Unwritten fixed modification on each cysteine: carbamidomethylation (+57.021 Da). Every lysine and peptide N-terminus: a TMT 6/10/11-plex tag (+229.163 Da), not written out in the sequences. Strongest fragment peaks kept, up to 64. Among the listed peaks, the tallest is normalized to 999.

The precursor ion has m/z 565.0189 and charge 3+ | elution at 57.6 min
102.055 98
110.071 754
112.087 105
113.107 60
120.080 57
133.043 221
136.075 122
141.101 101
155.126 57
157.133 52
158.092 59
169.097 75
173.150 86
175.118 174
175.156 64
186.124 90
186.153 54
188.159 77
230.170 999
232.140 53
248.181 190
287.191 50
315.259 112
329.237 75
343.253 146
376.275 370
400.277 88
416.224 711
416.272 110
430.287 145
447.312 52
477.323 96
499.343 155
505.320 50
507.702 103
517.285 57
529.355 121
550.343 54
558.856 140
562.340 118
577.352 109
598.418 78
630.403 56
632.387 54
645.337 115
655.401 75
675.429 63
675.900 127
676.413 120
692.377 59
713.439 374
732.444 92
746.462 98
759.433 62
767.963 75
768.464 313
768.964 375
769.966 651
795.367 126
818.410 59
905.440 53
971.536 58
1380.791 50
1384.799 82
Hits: {"LSITKDNSK": "90%"}
Modifications: only the fixed ones | Molecular formula: C66[13C]12H136N15[15N]3O22 | Precursor error: -2.4 ppm | Matched intensity: 24% | Bonds covered: 5 of 8
Fragment assignments: 230.17 = whole tag, 315.26 = a(1), 343.25 = b(1), 376.28 = y(1), 430.29 = b(2), 550.34 = b(6)-NH3^2, 558.86 = b(6)^2, 577.35 = y(3), 632.39 = y(7)^2, 675.90 = y(8)^2, 692.38 = y(4)

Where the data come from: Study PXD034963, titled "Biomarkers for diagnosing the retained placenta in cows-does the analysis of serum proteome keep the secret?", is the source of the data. Material from Bos taurus was analysed. Recorded for this sample: material: serum; time: 12-24 h after calving; mixed groups: retained placenta and physiologic puerperium samples plus pooled internal standard. Digestion: trypsin. Mass spectrometer used: Q Exactive.